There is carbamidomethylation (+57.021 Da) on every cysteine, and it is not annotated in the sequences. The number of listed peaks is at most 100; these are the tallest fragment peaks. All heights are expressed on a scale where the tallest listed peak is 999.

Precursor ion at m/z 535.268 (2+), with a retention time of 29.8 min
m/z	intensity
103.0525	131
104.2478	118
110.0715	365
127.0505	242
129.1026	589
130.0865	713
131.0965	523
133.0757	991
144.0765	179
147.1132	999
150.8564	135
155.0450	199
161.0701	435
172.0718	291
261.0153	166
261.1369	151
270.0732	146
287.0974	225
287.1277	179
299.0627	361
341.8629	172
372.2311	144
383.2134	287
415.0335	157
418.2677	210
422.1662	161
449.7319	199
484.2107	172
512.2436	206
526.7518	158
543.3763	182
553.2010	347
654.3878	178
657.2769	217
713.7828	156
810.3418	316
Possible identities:
1. GNDEHVSAIK - high, 99%
Mods: none; Monoisotopic mass: 1068.5200 Da; Matched intensity: 52%; Bond coverage: 7 of 9
Fragment annotation:
| m/z | ion |
|---|---|
| 147.1132 | y1 |
| 130.0865 | y1-NH3 |
| 129.1026 | y1-H2O |
| 110.0715 | imm H |
| 553.2010 | b5 |
| 810.3418 | b8 |
| 172.0718 | b2 |
| 383.2134 | y7-H2O^2 |
| 287.0974 | b3 |
| 418.2677 | y4 |
| 449.7319 | y8^2 |
| 155.0450 | b2-NH3 |
| 144.0765 | a2 |
| 654.3878 | y6 |
| 526.7518 | p-NH3^2 |
| 270.0732 | b3-NH3 |

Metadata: The sample originates from Physcomitrium patens. Sample details: material: protonema; treatment: high light; time: 1 h; mixed genotypes: wild type background (plastid roGFP2 sensor line) and gr1 knockout. Proteolytic enzyme: trypsin. For these measurements the instrument was Q Exactive and fragmentation was done by HCD.